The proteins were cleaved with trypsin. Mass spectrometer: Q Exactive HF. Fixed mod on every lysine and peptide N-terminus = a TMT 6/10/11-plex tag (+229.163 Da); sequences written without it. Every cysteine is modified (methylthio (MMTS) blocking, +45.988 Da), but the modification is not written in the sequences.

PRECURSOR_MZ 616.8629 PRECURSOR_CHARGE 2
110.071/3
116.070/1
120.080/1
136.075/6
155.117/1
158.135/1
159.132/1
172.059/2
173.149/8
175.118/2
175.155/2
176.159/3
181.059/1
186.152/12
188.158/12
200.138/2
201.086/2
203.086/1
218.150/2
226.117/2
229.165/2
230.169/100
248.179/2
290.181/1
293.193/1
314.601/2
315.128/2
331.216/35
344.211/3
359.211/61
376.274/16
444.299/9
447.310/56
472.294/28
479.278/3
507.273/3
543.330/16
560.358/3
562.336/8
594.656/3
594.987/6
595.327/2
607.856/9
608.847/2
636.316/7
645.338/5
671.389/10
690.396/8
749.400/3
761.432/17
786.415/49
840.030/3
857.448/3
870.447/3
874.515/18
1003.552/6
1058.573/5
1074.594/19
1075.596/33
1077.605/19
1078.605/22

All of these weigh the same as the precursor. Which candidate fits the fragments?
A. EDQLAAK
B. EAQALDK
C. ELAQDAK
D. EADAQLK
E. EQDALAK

(C)

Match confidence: near certain
Annotated peaks: 376.274 = y1, 447.310 = y2, 562.336 = y3, 690.396 = y4, 761.432 = y5, 874.515 = y6, 359.211 = b1, 472.294 = b2, 543.330 = b3, 671.389 = b4, 786.415 = b5, 857.448 = b6, 331.216 = a1, 444.299 = a2, 607.856 = parent-H2O++, 315.128 = internal AQD, 230.169 = tag ion